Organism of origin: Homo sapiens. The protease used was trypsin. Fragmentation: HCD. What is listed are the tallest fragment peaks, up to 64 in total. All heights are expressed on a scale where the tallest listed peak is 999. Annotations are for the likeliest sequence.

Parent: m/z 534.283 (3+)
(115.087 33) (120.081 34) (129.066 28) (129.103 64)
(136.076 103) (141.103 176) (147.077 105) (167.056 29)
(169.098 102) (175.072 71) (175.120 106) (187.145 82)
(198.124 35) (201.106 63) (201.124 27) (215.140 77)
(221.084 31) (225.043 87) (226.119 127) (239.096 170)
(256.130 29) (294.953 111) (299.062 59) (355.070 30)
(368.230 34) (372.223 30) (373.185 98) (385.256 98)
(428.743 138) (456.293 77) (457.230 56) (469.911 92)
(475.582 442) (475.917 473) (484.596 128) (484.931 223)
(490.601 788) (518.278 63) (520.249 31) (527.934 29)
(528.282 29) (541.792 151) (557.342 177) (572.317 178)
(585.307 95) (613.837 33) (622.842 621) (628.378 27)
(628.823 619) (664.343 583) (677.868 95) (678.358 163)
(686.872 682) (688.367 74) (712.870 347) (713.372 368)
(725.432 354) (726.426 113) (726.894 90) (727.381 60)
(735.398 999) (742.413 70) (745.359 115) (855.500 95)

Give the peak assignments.
735.398 [y13++]; 490.601 [y13+++]; 686.872 [y12++]; 622.842 [y11++]; 725.432 [y7]; 572.317 [y10++]; 557.342 [y5]; 678.358 [y12-NH3++]; 745.359 [int PQTFRD]; 175.120 [y1]; 385.256 [y3]; 677.868 [y12-H2O++]; 456.293 [y4]; 201.106 [a2]; 120.081 [immonium F]; 368.230 [y3-NH3]; 613.837 [y11-H2O++]; 520.249 [int TFRD]; 528.282 [prec-H2O+++]; 628.378 [y6]

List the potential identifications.
MPQTFRDPATAPLR (prob. 99%)